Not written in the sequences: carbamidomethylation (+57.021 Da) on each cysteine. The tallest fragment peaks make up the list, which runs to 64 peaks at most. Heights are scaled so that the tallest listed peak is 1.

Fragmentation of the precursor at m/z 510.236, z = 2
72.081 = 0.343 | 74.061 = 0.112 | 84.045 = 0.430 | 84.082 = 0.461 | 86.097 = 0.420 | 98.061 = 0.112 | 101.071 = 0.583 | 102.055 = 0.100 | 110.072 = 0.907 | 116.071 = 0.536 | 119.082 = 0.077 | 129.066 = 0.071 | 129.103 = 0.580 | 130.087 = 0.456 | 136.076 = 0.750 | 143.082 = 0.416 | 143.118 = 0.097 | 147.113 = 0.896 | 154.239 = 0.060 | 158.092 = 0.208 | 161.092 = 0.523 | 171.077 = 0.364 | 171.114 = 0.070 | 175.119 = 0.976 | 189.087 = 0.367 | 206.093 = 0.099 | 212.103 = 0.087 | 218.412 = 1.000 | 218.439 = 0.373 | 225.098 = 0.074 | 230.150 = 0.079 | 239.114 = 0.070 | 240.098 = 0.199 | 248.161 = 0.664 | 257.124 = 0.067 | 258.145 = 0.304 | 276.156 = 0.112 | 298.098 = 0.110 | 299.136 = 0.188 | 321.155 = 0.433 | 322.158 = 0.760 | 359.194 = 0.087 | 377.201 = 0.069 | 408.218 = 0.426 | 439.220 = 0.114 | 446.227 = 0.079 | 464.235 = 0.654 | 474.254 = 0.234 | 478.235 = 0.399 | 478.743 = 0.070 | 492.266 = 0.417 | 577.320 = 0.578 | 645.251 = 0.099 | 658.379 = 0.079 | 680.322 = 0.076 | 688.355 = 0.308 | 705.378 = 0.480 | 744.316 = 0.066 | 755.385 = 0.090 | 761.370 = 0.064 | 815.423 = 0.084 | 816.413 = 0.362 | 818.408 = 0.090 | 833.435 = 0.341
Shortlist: {"HCM(ox)SLVEK": 0.99}
Mods: oxidation on M3
Formula: C41H70N12O14S2
Monoisotopic mass: 1018.4576 Da
Bonds covered: 4 of 7
From protein: NADH dehydrogenase (ubiquinone) complex I, assembly factor 6 homolog (sicily, Q9VYS5)
Residues: 55-62
Precursor neutral mass: 1018.457 Da
Assigned peaks:
V immonium	72.081
E-H2O immonium	84.045
K-NH3 immonium	84.082
L/I immonium	86.097
E immonium	102.055
H immonium	110.072
y1-H2O	129.103
y1-NH3	130.087
y1	147.113
y2-H2O	258.145
y2	276.156
b2	298.098
precursor-CH4SO 2+	478.235
b5	645.251
y6-CH4SO	658.379
b6-CH4SO	680.322
b6	744.316
y7-CH4SO	818.408

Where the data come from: Organism(s): Drosophila melanogaster. Sample conditions: material: flight muscle. Proteolytic enzyme: trypsin. Instrument: Q Exactive HF (fragmentation by HCD).